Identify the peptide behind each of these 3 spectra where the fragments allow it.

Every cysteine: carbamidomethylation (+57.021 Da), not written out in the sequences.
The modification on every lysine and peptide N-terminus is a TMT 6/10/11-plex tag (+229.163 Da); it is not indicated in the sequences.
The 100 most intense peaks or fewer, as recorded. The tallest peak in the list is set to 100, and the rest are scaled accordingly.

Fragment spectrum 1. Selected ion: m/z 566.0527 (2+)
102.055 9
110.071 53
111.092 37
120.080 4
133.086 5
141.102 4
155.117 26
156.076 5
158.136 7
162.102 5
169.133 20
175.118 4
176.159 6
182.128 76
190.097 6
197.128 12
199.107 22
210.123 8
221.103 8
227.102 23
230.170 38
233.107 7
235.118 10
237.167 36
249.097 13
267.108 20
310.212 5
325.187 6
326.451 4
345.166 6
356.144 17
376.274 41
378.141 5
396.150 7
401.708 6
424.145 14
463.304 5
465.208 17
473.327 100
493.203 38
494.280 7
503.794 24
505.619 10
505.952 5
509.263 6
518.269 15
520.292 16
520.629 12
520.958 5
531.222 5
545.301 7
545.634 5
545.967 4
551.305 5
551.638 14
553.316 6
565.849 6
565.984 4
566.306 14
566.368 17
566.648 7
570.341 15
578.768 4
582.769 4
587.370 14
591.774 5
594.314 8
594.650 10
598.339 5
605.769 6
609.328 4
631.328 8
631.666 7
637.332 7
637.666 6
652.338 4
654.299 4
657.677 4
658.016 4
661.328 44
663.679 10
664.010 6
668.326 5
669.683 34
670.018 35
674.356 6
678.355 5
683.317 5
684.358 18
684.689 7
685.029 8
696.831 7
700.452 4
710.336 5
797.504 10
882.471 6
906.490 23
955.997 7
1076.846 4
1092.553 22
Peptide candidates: none found

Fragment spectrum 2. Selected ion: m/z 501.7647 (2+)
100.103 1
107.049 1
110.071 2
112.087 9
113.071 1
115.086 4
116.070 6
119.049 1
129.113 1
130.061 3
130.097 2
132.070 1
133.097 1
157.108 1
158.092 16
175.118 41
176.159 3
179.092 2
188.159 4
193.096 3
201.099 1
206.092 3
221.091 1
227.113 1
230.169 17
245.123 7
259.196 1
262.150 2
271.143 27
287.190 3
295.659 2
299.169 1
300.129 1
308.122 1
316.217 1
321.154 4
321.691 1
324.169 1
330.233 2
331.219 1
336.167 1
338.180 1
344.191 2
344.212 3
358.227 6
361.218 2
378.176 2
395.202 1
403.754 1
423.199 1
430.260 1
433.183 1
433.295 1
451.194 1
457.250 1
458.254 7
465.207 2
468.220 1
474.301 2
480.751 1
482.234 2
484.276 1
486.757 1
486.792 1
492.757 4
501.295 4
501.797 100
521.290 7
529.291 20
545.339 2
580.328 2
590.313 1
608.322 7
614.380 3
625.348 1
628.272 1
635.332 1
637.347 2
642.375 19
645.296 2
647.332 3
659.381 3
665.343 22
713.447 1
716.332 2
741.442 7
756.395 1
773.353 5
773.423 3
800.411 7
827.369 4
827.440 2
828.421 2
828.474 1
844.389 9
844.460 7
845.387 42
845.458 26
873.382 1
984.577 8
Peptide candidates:
#1 GAYSGYR (prob. 95%)
Labelled peaks:
  112.09 immonium R-17
  129.11 immonium R
  157.11 y1-18
  158.09 y1-17
  175.12 y1
  230.17 cleaved tag
  259.20 a1
  287.19 b1
  308.12 int YSG
  321.15 y2-17
  330.23 a2
  338.18 y2
  358.23 b2
  378.18 y3-17
  395.20 y3
  465.21 y4-17
  482.23 y4
  492.76 precursor-18^2+
  521.29 b3
  580.33 a4
  590.31 b4-18
  608.32 b4
  628.27 y5-17
  637.35 a5
  645.30 y5
  647.33 b5-18
  665.34 b5
  716.33 y6

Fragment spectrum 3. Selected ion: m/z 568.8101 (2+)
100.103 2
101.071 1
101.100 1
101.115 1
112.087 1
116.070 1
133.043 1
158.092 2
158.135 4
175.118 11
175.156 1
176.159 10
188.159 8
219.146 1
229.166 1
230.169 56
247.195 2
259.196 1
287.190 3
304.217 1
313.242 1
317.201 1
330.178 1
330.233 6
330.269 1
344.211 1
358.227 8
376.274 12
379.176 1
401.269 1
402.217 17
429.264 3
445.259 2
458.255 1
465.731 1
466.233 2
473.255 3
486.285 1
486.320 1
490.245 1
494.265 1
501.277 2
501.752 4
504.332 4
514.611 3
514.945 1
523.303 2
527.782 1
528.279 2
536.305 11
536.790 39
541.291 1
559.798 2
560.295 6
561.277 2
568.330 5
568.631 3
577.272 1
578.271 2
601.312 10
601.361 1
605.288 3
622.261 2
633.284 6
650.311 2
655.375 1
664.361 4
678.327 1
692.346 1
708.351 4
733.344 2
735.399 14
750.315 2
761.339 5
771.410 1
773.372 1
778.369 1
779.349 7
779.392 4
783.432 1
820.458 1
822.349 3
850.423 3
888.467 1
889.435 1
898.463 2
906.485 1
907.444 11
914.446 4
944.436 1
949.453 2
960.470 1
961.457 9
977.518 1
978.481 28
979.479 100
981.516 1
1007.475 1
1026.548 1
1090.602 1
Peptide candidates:
#1 GADCGAK (prob. 50%)
Labelled peaks:
  133.04 immonium C(cam)
  230.17 cleaved tag
  259.20 a1
  287.19 b1
  330.23 a2
  358.23 b2
  376.27 y1
  445.26 a3
  473.26 b3
  486.32 y3-18
  504.33 y3
  559.80 precursor-18^2+
  560.30 precursor-17^2+
  605.29 a4
  633.28 b4
  664.36 y4
  733.34 a6
  761.34 b6
  779.39 y5
  850.42 y6

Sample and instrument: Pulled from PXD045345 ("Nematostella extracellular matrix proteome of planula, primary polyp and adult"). Species sampled: Nematostella vectensis. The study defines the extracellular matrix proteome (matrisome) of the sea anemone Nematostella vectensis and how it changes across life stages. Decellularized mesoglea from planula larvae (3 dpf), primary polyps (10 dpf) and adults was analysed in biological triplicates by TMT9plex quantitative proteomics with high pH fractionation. The protease here was trypsin. The mass spectrometer used for acquisition was Q Exactive.